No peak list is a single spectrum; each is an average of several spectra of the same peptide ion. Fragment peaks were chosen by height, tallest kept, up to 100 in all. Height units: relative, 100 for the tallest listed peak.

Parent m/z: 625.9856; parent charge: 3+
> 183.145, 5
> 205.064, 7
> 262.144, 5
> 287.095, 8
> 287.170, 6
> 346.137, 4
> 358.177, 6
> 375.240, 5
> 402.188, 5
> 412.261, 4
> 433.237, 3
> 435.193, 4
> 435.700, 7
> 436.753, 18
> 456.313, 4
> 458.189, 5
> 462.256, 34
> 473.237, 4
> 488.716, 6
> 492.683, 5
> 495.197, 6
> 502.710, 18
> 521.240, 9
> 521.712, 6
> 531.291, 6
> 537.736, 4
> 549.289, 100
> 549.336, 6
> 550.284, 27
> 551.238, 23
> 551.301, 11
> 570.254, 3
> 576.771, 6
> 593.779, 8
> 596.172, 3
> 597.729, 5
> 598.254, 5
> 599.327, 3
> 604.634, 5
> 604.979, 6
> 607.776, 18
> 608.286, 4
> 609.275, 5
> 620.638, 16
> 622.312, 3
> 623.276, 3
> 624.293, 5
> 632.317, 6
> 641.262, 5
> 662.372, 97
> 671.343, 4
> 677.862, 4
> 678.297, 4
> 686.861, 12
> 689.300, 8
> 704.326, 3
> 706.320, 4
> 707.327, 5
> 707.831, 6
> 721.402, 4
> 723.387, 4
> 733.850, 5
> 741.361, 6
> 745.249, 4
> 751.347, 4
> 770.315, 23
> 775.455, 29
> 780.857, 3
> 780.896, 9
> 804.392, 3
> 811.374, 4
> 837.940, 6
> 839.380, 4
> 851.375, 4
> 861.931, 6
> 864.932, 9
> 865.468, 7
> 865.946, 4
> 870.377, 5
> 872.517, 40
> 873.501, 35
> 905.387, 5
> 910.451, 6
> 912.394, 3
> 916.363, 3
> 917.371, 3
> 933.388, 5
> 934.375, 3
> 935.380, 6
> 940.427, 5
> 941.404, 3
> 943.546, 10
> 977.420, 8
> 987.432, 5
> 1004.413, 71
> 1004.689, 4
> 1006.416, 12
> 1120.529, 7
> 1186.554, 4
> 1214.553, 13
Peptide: M(ox)GLWHEYAPLISSLSR
Estimated probability: 98%
PTMs: oxidation on M1
Molecular formula: C85H130N22O24S
Calculated monoisotopic mass: 1874.9349 Da
Cleavages seen: 13 of 15
Source protein: Rubisco accumulation factor 1, chloroplastic (RAF1, B4FR29)
Residues: 103-118
Order taken from the database: L3-W4, S15-R16
Fragment annotation:
- 262.144: y2+
- 375.240: y3+
- 462.256: y4+
- 549.289: y5+
- 662.372: y6+
- 775.455: y7+
- 872.517: y8+
- 436.753: y8++
- 943.546: y9+
- 686.861: y12++
- 864.932: y15++
- 205.064: b2+
- 641.262: b5+
- 770.315: b6+
- 933.388: b7+
- 1004.413: b8+
- 502.710: b8++
- 551.238: b9++
- 1214.553: b10+
- 607.776: b10++
- 707.831: b12++
- 751.347: b13++
- 531.291: y5-H2O+
- 677.862: y12-H2O++
- 623.276: b5-H2O+
- 706.320: b6-CH4SO+
- 458.189: b7-H2O++
- 940.427: b8-CH4SO+
- 905.387: a7+
- 1186.554: a10+
- 604.634: precursor-CH4SO+++
- 550.284: y5+ isotope
- 608.286: b10++ isotope

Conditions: Species: Zea mays. Ion dissociation was performed by CID.